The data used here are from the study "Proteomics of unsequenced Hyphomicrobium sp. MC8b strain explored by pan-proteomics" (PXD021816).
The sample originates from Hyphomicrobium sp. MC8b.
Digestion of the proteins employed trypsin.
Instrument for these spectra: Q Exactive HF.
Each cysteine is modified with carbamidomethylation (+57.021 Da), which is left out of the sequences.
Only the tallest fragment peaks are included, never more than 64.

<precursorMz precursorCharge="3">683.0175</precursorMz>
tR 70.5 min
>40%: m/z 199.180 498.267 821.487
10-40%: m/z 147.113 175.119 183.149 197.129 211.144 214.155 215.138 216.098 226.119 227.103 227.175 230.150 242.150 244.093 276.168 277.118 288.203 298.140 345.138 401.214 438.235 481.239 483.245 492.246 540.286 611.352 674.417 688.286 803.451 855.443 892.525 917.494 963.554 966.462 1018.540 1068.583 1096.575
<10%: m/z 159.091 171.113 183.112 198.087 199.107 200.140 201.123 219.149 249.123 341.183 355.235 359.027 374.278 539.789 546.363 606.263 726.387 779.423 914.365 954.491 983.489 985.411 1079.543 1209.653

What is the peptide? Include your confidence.
NTEVDEPEAVAAPLLPPER (prob. 99%)

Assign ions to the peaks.
175.119 -> y1, 198.087 -> b2-18, 216.098 -> b2, 242.150 -> int(AVA), 298.140 -> int(PEA), 345.138 -> b3, 401.214 -> y3, 481.239 -> y4-17, 498.267 -> y4, 611.352 -> y5, 821.487 -> y7, 892.525 -> y8, 914.365 -> b8, 963.554 -> y9, 985.411 -> b9

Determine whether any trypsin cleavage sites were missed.
There are none.

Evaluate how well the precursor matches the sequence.
Computed m/z 683.0163, giving +1.8 ppm error.

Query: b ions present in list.
b2, b3, b8 and b9.